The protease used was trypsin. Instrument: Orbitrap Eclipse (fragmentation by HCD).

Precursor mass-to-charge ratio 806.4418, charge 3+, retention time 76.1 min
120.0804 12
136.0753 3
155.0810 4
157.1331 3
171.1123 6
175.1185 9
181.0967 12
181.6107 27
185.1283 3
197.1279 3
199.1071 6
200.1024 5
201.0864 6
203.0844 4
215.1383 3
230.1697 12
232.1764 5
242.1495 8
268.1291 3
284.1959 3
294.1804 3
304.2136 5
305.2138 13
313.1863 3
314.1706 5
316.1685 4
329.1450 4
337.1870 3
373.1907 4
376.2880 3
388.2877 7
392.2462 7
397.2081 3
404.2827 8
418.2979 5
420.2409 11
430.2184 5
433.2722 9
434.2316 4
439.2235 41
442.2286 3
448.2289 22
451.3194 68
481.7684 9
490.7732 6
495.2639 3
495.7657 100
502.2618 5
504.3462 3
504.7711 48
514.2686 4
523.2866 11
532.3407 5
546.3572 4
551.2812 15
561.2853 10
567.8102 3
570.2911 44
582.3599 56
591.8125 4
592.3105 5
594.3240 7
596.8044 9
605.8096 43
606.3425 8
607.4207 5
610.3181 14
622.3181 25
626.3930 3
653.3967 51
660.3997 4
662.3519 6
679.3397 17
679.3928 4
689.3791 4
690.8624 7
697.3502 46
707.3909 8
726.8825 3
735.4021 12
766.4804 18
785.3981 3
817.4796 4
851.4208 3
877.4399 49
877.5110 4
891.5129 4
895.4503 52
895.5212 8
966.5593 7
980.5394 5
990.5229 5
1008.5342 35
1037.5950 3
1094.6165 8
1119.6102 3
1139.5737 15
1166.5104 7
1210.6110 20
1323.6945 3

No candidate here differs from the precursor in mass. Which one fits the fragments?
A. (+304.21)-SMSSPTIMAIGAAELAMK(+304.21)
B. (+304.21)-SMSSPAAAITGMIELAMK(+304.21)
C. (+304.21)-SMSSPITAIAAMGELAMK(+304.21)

A, namely (+304.21)-SMSSPTIMAIGAAELAMK(+304.21).

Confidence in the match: 99%
What each peak is:
157.1331,int. AI-CO
171.1123,int. IG
181.0967,int. PT-H2O
185.1283,int. AI
197.1279,int. TI-H2O
199.1071,int. PT
200.1024,int. GAA
201.0864,int. AE
203.0844,int. MA
215.1383,int. TI
242.1495,int. AIG
305.2138,cleaved tag
313.1863,int. AIGA
314.1706,int. AEL
316.1685,int. IMA
329.1450,int. GAAE
373.1907,int. MAIG
392.2462,b1+
451.3194,y1+
514.2686,int. PTIMA
523.2866,b2+
582.3599,y2+
592.3105,b3-H2O+
610.3181,b3+
653.3967,y3+
679.3397,b4-H2O+
697.3502,b4+
766.4804,y4+
877.4399,b6-H2O+
877.5110,y5-H2O+
895.4503,b6+
895.5212,y5+
966.5593,y6+
980.5394,a7+
990.5229,b7-H2O+
1008.5342,b7+
1037.5950,y7+
1094.6165,y8+
1139.5737,b8+
1210.6110,b9+
1323.6945,b10+